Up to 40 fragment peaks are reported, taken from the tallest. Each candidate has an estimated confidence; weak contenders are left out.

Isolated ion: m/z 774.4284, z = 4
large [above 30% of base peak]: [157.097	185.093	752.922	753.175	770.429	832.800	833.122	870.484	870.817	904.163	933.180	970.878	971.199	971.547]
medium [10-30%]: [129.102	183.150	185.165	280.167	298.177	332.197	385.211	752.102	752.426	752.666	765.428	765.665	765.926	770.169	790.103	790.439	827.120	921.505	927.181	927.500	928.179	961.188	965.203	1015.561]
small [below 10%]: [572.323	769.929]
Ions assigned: y26+++ 933.180, y24+++ iso1 870.817, b2 185.093, y28++++ iso2 753.175, y28++++ iso1 752.922, a2 157.097, y27+++ 970.878, y23+++ 832.800, y25+++ 904.163, y24+++ 870.484, b3 298.177, y1-H2O 129.102, y28++++ 752.666, y22+++ iso1 790.439, y10 1015.561, y22+++ 790.103, b3-H2O 280.167, precursor-NH3++++ 770.169, b4 385.211, y3 332.197, y11++ 572.323, precursor-H2O++++ 769.929
Plausible peptides:
  SPLSTLQDAEVERVLAELKGGNEKVVNAK [fairly high]
PTMs: none | Calculated mass: 3093.6670 Da | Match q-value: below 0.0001 | Precursor neutral mass: 3093.684 Da

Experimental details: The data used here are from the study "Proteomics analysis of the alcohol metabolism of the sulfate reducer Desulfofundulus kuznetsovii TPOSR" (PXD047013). The biological material was derived from Desulfofundulus sp. TPOSR. For digestion, trypsin was used. These are HCD spectra acquired on Orbitrap Exploris 480.